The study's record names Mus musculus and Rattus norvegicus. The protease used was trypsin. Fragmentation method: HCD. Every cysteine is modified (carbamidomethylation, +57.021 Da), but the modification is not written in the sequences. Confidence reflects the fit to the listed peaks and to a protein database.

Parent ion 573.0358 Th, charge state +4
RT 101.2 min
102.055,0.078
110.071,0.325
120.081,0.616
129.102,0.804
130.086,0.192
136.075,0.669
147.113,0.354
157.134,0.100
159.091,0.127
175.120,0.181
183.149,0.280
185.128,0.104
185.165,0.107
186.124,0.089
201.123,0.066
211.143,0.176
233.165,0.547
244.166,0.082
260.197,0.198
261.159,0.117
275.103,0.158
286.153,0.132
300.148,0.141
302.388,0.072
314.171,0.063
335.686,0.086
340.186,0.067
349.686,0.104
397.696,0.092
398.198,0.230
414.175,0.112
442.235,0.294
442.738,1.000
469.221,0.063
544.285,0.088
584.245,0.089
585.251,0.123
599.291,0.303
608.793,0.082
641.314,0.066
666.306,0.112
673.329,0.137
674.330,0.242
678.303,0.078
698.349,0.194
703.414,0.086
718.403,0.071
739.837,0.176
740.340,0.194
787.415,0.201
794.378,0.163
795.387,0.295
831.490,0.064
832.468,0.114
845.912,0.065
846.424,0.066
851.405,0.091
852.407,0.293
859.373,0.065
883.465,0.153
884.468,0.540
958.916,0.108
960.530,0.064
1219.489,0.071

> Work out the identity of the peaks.
y1 +K = 147.113, y2 +L = 260.197, y7 = 703.414, y8 +E = 832.468, y11^2 +CSH = 608.793, y12^2 +D = 666.306, y13^2 +F = 739.837, y15^2 +VI = 845.912, b2 +GK = 186.124, b5 +EFH = 599.291, b5^2 = 300.148, b6 +V = 698.349, b6^2 = 349.686, b14^2 = 859.373, b17^2 +AAG = 958.916, y1-H2O = 129.102, y1-NH3 = 130.086, EFH internal = 414.175, imm(E) = 102.055, imm(H) = 110.071, imm(F) = 120.081, y13^2 13C = 740.340, y15^2 13C = 846.424

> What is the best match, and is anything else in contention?
GKEFHVIFDCSHEMAAGILK, 99%